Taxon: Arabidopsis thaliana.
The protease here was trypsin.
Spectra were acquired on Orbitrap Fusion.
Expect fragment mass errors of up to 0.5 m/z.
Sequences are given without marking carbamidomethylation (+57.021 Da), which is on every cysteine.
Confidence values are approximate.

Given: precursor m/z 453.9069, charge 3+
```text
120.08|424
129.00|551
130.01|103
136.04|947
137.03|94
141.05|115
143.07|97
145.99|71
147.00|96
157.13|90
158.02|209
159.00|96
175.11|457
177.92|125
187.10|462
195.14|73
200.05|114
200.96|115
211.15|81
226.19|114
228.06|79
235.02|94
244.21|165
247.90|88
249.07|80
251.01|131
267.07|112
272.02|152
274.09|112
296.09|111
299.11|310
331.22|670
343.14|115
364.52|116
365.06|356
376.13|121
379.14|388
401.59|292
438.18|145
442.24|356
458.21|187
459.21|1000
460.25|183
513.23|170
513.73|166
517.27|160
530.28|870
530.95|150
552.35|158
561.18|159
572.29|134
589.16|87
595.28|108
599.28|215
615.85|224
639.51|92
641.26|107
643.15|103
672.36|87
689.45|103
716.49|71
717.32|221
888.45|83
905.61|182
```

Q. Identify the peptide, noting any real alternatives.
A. YYKDFLAQGVR (confidence 99%)

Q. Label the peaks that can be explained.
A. 175.11 (y1) | 274.09 (y2) | 331.22 (y3) | 459.21 (y4) | 530.28 (y5) | 905.61 (y8) | 517.27 (y9 2+) | 599.28 (y10 2+) | 228.06 (b3 2+) | 717.32 (b5) | 157.13 (y1-H2O) | 513.23 (y5-NH3) | 888.45 (y8-NH3) | 438.18 (b3-NH3) | 299.11 (a2) | 442.24 (b7-H2O 2+ or y4-NH3) | 120.08 (imm. F) | 136.04 (imm. Y) | 460.25 (y4 iso1)

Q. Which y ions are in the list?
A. y1, y2, y3, y4, y5, y8, y9 and y10.

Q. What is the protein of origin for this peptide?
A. Beta-glucosidase 21 (BGLU21, Q9C525), residues 505 to 515 (other genes whose proteins hold it: 3).

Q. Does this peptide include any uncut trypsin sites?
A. After K3; 1 in total.

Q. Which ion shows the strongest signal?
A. m/z 459.21: y4, the last 4 residues (QGVR), charge 1+.